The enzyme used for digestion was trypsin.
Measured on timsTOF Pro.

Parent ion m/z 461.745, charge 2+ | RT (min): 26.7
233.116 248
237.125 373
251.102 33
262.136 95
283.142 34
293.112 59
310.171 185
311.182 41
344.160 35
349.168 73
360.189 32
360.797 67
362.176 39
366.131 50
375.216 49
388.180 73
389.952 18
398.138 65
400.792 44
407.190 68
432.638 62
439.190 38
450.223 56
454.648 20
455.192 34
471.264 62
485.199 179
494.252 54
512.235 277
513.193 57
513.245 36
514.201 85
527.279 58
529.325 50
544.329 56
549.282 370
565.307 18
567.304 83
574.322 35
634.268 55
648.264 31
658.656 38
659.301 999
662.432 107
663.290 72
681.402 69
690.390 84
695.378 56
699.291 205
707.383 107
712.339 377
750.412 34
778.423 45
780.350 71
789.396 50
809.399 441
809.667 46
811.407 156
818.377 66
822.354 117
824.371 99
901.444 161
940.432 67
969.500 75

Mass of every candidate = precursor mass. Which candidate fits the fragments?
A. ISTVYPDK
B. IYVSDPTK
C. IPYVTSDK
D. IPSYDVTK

C. Compare the matched b and y ions: 2 for A, 1 for B, 7 for C and 2 for D.

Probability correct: 99%
Assignments:
* 262.136 = y2
* 349.168 = y3
* 360.189 = int(PYV)
* 450.223 = y4
* 549.282 = y5
* 574.322 = b5
* 663.290 = int(PYVTSD)
* 712.339 = y6
* 809.399 = y7